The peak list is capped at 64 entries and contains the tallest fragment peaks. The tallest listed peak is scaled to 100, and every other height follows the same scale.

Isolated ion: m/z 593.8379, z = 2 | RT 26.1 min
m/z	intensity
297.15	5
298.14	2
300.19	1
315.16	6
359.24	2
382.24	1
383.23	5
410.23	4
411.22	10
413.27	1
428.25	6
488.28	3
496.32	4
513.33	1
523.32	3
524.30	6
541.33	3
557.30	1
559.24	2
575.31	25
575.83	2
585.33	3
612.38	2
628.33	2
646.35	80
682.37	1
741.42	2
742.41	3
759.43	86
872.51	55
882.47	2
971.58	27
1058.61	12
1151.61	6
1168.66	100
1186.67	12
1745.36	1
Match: QSVILASEALR [99%]
Formula: C51H91N15O17; Monoisotopic mass: 1185.6717 Da; Explained intensity: 74%; Bonds covered: 8 of 10
Identified fragments:
297.15	5	b3-H2O
298.14	2	b3-NH3
300.19	1	SVI internal
315.16	6	b3
359.24	2	y3
382.24	1	none
383.23	5	none
410.23	4	b4-H2O
411.22	10	b4-NH3
413.27	1	SVIL internal
428.25	6	b4
488.28	3	y4
496.32	4	none
513.33	1	a5
523.32	3	b5-H2O
524.30	6	b5-NH3
541.33	3	b5
557.30	1	y5-H2O
559.24	2	none
575.31	25	y5
575.83	2	none
585.33	3	none
612.38	2	none
628.33	2	y6-H2O
646.35	80	y6
682.37	1	b7-NH3
741.42	2	y7-H2O
742.41	3	y7-NH3
759.43	86	y7
872.51	55	y8
882.47	2	none
971.58	27	y9
1058.61	12	y10
1151.61	6	none
1168.66	100	none
1186.67	12	prec
1745.36	1	none

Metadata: Sampled organism(s): Periconia digitata. Conditions of this sample: strain: Y3 (CNCM I-4278); material: mycelium. Protease: trypsin. The experiment used timsTOF Pro as its mass spectrometer.